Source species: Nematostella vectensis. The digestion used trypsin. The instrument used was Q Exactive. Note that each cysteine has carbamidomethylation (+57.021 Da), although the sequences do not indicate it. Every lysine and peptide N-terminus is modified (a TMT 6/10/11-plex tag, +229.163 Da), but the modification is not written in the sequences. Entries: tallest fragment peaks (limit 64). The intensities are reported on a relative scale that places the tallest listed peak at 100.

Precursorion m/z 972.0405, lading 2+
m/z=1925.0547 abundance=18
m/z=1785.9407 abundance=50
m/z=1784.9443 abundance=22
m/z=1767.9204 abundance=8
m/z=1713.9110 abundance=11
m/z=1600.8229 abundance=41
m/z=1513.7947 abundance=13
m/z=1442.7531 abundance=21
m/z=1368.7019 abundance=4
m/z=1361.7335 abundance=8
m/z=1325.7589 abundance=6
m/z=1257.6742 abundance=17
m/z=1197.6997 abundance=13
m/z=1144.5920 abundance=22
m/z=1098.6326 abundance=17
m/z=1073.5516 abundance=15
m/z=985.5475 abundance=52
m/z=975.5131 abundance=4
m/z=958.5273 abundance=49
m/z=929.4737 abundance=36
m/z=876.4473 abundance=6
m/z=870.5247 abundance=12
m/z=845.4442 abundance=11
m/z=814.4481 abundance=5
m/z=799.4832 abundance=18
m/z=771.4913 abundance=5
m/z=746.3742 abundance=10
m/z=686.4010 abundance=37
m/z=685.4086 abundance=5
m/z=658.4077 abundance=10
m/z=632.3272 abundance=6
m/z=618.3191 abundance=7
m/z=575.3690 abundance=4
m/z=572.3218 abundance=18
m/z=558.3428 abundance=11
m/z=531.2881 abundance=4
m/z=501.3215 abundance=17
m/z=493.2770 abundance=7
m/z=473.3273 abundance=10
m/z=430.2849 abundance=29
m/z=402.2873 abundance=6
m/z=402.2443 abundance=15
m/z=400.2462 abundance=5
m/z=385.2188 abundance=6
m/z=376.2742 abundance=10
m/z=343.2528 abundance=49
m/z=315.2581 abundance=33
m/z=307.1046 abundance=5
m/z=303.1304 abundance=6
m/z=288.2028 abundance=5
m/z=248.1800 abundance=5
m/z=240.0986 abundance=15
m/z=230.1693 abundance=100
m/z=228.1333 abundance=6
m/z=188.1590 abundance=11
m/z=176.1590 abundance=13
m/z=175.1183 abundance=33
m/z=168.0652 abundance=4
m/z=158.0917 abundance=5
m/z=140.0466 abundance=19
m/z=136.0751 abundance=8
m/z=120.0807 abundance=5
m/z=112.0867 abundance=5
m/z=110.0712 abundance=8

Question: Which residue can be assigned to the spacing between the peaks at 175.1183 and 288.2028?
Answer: Gap 113.0845: leucine or isoleucine (L/I), residue mass 113.0841.

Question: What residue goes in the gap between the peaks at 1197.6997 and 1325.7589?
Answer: The step is 128.0592; glutamine (Q) has residue mass 128.0586 and matches it.

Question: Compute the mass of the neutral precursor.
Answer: Evaluating 2 × (m/z − 1.00728) gives 1942.066 Da.

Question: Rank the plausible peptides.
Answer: LSAGQLADIVQSENLR
Est. probability: 0.99

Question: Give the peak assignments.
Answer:
- R-NH3 immonium, 112.0867
- y1-NH3, 158.0917
- y1, 175.1183
- int VQ, 228.1333
- cleaved tag, 230.1693
- y2, 288.2028
- a1, 315.2581
- b1, 343.2528
- y3-NH3, 385.2188
- y3, 402.2443
- a2, 402.2873
- b2, 430.2849
- a3, 473.3273
- b3, 501.3215
- y4, 531.2881
- b4, 558.3428
- y5, 618.3191
- a5, 658.4077
- b5, 686.4010
- y6, 746.3742
- a6, 771.4913
- b6, 799.4832
- y7, 845.4442
- b7, 870.5247
- y8, 958.5273
- b8, 985.5475
- y9, 1073.5516
- b9, 1098.6326
- y10, 1144.5920
- b10, 1197.6997
- y11, 1257.6742
- b11, 1325.7589
- y12-NH3, 1368.7019
- y13, 1442.7531
- y14, 1513.7947
- y15, 1600.8229

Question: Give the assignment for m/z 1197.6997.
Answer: m/z 1197.6997 corresponds to b10, i.e. the first 10 residues (LSAGQLADIV), charge 1+.

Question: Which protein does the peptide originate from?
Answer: BACK domain-containing protein (NEMVEDRAFT_v1g246842, A7SQW9), residues 48 to 63.

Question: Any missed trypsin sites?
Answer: Missed cleavages: none.